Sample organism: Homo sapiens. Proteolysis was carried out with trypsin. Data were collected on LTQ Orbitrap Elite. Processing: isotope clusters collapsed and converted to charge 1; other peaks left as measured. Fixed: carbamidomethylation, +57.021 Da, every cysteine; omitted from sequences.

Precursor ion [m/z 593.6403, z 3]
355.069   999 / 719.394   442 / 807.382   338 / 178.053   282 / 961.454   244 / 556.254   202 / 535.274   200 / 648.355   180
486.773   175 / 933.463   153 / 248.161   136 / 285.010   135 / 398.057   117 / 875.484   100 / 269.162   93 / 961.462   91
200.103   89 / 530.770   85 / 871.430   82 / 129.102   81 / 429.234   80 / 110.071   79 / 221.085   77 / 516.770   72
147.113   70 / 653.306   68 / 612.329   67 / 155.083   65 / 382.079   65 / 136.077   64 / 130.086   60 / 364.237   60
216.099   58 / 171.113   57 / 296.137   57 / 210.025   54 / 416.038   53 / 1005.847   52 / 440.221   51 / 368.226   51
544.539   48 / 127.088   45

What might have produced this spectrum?
1) GTHPYPPGPGVALTADTK (confidence 99%)

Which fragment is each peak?
147.113 = y1 | 248.161 = y2 | 535.274 = y5 | 648.355 = y6 | 719.394 = y7 | 875.484 = y9 | 486.773 = y10(2+) | 296.137 = b3 | 556.254 = b5 | 653.306 = b6 | 807.382 = b8 | 961.454 = b10 | 530.770 = b11(2+) | 129.102 = y1-H2O | 130.086 = y1-NH3 | 933.463 = a10 | 127.088 = internal PG-CO | 155.083 = internal PG | 171.113 = internal VA | 110.071 = imm. H | 136.077 = imm. Y

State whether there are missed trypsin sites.
Zero.